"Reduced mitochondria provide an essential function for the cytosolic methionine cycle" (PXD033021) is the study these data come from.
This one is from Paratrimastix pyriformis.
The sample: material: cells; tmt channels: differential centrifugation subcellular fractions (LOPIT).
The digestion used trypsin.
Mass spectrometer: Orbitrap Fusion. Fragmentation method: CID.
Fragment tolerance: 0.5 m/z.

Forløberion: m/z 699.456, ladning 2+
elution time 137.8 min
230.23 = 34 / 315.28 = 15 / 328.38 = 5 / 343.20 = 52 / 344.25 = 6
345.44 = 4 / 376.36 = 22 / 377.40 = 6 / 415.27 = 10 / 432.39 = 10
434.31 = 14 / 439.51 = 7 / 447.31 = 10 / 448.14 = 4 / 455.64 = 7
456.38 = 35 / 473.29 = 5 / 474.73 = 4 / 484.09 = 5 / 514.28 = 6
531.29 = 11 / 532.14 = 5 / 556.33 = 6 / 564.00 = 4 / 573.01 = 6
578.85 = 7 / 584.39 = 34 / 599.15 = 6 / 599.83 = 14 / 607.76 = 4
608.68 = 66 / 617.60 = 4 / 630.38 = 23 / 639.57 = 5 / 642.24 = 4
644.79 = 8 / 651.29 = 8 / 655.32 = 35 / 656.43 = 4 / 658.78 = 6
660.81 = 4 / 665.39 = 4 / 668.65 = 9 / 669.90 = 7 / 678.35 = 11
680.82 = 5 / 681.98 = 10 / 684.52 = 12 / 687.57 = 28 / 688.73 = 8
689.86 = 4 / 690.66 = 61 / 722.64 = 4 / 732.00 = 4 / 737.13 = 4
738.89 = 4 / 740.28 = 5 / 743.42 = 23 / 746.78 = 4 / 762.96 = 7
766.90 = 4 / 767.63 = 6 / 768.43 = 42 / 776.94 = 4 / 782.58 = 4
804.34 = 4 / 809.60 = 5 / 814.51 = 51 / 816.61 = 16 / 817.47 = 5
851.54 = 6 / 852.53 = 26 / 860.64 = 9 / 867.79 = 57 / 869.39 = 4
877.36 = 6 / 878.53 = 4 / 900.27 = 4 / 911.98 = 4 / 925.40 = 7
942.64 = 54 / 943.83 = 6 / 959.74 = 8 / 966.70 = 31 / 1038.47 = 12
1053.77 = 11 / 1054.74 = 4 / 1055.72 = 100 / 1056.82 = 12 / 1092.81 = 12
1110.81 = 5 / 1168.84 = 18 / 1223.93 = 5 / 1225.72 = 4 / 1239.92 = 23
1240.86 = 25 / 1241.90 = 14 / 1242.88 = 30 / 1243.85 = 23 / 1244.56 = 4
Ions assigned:
432.39	y4
531.29	y5
630.38	y6
743.42	y7
814.51	y8
942.64	y9
1055.72	y10
343.20	b1
456.38	b2
584.39	b3
655.32	b4
768.43	b5
966.70	b7
1053.77	b8
1110.81	b9
1223.93	b10
415.27	y4-NH3
514.28	y5-NH3
315.28	a1
556.33	a3
690.66	p-H2O++
532.14	y5 isotope
656.43	b4 isotope
943.83	y9 isotope
1054.74	b8 isotope
1056.82	y10 isotope
ID: [TMT6plex]-ILQALVVSGLR, 0.99
Modified residues: a TMT 6/10/11-plex tag on the N-terminus | Formula: C61[13C]4H117N16[15N]O16 | Monoisotopic mass: 1396.8969 Da | Share of listed intensity explained: 46% | Protein: PH domain-containing protein (PAPYR_4123, A0ABQ8UKJ0) | Protein's organism: Paratrimastix pyriformis | Measured neutral mass: 1396.897 Da | Stretches of unproven order: none